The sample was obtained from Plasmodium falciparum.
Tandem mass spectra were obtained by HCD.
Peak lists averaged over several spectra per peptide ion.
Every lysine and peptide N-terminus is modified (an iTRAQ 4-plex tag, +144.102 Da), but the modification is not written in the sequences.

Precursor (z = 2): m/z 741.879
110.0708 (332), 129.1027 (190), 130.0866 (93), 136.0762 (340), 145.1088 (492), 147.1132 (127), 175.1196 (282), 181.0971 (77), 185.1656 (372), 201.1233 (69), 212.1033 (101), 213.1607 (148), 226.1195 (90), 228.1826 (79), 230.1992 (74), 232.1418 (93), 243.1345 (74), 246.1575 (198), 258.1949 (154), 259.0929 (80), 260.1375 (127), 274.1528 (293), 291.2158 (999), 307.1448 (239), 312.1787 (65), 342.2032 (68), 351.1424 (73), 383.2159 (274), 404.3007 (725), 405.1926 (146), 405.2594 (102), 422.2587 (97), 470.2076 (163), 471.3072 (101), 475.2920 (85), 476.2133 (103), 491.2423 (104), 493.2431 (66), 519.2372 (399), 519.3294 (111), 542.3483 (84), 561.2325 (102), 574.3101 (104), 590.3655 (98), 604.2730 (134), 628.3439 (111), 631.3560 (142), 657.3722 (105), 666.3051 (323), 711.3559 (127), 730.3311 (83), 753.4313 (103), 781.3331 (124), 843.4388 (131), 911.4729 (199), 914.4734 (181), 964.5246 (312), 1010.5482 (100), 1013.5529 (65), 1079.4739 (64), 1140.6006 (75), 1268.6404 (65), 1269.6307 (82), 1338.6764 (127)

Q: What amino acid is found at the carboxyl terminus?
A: It is lysine (K).

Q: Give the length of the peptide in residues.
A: Residues: 10.

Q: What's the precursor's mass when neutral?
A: Neutral mass = 2 × (m/z − 1.00728) = 1481.743 Da.

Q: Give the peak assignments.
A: 291.2158 -> y1, 404.3007 -> y2, 519.3294 -> y3, 590.3655 -> y4, 753.4313 -> y5, 964.5246 -> y7, 274.1528 -> b1, 405.1926 -> b2, 519.2372 -> b3, 730.3311 -> b5, 246.1575 -> a1, 491.2423 -> a3, 561.2325 -> internal-PNYAD, 136.0762 -> imm Y, 145.1088 -> intact tag

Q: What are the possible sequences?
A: EMNPNYADIK
Probability correct: 0.99

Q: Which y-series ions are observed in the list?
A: y1, y2, y3, y4, y5 and y7.